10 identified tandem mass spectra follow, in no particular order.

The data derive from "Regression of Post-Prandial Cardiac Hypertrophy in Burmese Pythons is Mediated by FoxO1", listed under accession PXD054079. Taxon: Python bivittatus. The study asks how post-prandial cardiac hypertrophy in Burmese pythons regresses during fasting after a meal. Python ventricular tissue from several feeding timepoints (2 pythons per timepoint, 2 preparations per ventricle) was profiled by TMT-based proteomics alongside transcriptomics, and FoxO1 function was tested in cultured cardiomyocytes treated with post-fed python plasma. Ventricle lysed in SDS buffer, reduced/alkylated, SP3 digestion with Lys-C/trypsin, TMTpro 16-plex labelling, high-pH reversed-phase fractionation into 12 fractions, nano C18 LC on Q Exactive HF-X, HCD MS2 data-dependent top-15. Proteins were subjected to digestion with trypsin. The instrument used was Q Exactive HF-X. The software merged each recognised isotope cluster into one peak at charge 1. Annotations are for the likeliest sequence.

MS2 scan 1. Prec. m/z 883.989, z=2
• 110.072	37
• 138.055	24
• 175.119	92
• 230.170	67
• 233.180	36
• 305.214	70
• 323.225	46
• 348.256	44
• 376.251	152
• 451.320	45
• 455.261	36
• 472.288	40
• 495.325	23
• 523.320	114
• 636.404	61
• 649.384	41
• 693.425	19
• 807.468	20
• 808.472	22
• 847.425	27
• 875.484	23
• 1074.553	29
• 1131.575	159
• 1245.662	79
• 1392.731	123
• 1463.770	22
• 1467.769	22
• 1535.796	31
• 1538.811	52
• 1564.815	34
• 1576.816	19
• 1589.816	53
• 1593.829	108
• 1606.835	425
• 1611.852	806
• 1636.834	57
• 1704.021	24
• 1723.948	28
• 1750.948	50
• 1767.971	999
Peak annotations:
175.119	y1
472.288	y4
847.425	y8
1074.553	y10
1131.575	y11
376.251	b1
523.320	b2
636.404	b3
693.425	b4
807.468	b5
455.261	y4-NH3
348.256	a1
495.325	a2
875.484	p-NH3++
305.214	cleaved tag
First choice: [TMTpro]-AFIGNLNSSSPTVR (confidence 0.99)
Matched intensity: 22%

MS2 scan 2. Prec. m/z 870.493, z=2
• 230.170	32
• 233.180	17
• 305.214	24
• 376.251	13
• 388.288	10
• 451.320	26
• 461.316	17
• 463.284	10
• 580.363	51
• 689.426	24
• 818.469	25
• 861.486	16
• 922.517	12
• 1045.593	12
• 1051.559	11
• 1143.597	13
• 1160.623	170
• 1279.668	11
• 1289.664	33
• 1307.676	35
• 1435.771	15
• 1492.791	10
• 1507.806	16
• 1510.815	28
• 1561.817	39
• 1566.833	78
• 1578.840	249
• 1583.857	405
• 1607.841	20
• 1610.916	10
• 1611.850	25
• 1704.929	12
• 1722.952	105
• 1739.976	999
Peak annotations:
451.320	y1
580.363	y2
922.517	y5
1051.559	y6
1279.668	y8
461.316	b1
689.426	b3
818.469	b4
1045.593	b6
1160.623	b7
1289.664	b8
1143.597	b7-NH3
861.486	p-H2O++
1739.976	p
305.214	cleaved tag
First choice: [TMTpro]-RVEELNDEK[TMTpro] (confidence 0.99)
Matched intensity: 56%

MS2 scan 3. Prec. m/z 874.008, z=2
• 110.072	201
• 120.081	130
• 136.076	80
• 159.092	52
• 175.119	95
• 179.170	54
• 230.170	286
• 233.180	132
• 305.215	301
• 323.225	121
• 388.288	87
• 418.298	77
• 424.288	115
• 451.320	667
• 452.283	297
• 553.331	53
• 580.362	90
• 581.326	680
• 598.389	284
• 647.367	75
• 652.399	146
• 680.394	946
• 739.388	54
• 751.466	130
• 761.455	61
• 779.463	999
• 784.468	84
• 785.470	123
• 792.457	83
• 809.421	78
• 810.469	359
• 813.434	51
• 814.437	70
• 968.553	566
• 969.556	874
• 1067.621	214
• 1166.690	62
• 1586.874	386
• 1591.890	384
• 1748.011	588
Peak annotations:
451.320	y1
598.389	y2
784.468	y3
968.553	y5
1067.621	y6
1166.690	y7
452.283	b1
581.326	b2
680.394	b3
779.463	b4
761.455	b4-H2O
424.288	a1
553.331	a2
652.399	a3
751.466	a4
120.081	imm F
159.092	imm W
305.215	cleaved tag
First choice: [TMTpro]-FEVVPSWFK[TMTpro] (confidence 0.99)
Matched intensity: 57%

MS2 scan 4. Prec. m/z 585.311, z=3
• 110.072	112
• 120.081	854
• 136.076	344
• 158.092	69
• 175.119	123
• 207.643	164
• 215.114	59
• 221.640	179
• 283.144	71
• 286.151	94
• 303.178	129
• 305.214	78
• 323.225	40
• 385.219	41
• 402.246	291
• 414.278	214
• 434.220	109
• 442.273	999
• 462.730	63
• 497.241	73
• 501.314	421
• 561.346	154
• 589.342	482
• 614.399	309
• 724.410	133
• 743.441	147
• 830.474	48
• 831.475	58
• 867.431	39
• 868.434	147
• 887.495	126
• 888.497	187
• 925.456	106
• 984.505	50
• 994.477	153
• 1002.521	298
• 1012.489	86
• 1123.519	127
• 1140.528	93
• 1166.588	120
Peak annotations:
175.119	y1
303.178	y3
402.246	y4
501.314	y5
614.399	y6
743.441	y7
830.474	y8
887.495	y9
1002.521	y10
442.273	b1
221.640	b1++
589.342	b2
867.431	b4
434.220	b4++
462.730	b5++
1140.528	b7
158.092	y1-NH3
215.114	y2-NH3
286.151	y3-NH3
385.219	y4-NH3
984.505	y10-H2O
497.241	b6-H2O++
414.278	a1
561.346	a2
724.410	a3
110.072	imm H
120.081	imm F
136.076	imm Y
305.214	cleaved tag
First choice: [TMTpro]-HFYDGSEIVVAGR (confidence 0.99)
Matched intensity: 83%

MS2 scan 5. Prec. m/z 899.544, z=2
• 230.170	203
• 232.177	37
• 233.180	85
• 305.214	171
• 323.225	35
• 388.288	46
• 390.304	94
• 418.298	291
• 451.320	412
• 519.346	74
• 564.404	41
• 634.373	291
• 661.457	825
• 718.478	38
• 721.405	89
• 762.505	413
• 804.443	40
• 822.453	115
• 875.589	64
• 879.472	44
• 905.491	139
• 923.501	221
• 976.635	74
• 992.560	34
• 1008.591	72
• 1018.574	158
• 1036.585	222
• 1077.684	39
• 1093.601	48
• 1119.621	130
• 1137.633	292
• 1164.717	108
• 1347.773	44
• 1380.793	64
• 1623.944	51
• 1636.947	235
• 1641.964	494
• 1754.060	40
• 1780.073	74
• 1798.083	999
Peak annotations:
451.320	y1
564.404	y2
661.457	y3
762.505	y4
875.589	y5
976.635	y6
1077.684	y7
1164.717	y8
1380.793	y10
418.298	b1
519.346	b2
634.373	b3
721.405	b4
822.453	b5
923.501	b6
1036.585	b7
1137.633	b8
1347.773	b10
804.443	b5-H2O
905.491	b6-H2O
1018.574	b7-H2O
1119.621	b8-H2O
390.304	a1
1008.591	a7
1798.083	p
305.214	cleaved tag
First choice: [TMTpro]-LTDSTTITPLK[TMTpro] (confidence 0.99)
Matched intensity: 79%

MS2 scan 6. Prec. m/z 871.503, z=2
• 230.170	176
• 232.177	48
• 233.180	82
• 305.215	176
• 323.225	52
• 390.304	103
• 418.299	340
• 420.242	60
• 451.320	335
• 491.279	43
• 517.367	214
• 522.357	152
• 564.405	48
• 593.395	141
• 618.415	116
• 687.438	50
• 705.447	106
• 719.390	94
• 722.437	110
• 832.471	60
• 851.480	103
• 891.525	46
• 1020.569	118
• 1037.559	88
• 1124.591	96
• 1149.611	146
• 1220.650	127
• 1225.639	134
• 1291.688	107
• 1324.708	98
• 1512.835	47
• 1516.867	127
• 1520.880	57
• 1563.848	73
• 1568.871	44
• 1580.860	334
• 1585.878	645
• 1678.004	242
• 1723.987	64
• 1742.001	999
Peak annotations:
451.320	y1
522.357	y2
593.395	y3
722.437	y4
851.480	y5
1037.559	y6
1124.591	y7
1225.639	y8
1324.708	y9
418.299	b1
517.367	b2
618.415	b3
705.447	b4
891.525	b5
1020.569	b6
1149.611	b7
1220.650	b8
1291.688	b9
687.438	b4-H2O
390.304	a1
1742.001	p
305.215	cleaved tag
First choice: [TMTpro]-LVTSWEEAAK[TMTpro] (confidence 0.99)
Matched intensity: 63%

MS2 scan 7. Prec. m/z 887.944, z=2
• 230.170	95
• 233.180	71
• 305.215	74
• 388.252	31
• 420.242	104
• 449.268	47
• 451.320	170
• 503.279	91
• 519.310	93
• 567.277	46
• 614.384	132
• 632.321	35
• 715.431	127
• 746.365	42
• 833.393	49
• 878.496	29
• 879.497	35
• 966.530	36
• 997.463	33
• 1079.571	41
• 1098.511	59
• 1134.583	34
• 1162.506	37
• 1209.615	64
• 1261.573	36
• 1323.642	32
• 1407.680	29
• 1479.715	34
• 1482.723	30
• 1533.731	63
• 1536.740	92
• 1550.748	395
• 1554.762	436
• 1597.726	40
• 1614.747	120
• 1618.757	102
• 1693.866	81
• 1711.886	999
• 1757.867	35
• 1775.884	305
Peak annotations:
451.320	y1
614.384	y2
715.431	y3
878.496	y4
1079.571	y6
1323.642	y8
567.277	b2
503.279	b2-CH4SO
632.321	b3-CH4SO
746.365	b4-CH4SO
833.393	b5-CH4SO
305.215	cleaved tag
First choice: [TMTpro]-M[Oxidation]DENSYTYK[TMTpro] (confidence 0.90)
Matched intensity: 20%

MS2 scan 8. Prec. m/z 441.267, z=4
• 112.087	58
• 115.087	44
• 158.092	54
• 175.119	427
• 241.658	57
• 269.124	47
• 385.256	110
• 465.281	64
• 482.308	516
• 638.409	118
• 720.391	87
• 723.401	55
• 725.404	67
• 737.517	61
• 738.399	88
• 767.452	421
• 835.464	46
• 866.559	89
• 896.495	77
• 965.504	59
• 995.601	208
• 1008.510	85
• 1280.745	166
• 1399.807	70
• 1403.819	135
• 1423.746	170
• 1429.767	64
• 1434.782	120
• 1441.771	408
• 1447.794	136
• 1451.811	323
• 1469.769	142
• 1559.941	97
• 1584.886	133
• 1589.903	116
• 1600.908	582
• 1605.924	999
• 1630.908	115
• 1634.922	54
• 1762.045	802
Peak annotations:
175.119	y1
385.256	y3
482.308	y4
241.658	y4++
638.409	y5
767.452	y6
896.495	y7
737.517	b1
866.559	b2
995.601	b3
1280.745	b5
158.092	y1-NH3
465.281	y4-NH3
1008.510	y8-NH3
1762.045	p
112.087	imm R-NH3
First choice: [TMTpro]-K[TMTpro]EEERPPLR (confidence 0.99)
Matched intensity: 44%

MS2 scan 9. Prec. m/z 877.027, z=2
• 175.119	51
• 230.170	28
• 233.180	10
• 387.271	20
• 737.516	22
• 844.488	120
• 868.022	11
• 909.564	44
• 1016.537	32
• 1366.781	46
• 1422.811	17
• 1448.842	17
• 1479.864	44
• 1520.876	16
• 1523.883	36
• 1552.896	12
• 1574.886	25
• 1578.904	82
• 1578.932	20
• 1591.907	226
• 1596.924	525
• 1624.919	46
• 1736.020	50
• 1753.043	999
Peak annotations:
175.119	y1
387.271	y3
844.488	y7
1016.537	y9
737.516	b1
909.564	b3
1366.781	b7
1479.864	b8
1578.932	b9
868.022	p-H2O++
1753.043	p
First choice: [TMTpro]-K[TMTpro]GDITNELVR (confidence 0.99)
Matched intensity: 56%

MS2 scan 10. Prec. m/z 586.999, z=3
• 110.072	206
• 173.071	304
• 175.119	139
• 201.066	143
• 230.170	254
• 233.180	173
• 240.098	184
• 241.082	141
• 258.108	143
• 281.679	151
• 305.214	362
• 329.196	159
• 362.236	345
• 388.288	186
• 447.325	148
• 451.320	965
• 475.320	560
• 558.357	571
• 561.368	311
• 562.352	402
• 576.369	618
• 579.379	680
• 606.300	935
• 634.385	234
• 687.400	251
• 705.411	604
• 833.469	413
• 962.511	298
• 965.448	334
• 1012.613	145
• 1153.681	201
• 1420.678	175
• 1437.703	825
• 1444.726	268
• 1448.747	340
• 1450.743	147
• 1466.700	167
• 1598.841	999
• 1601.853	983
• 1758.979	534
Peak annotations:
175.119	y1
329.196	y3
606.300	y5
965.448	y8
362.236	b1
1153.681	b5
1758.979	p
305.214	cleaved tag
First choice: [TMTpro]-GK[TMTpro]PFDYNGPR (confidence 0.90)
Matched intensity: 20%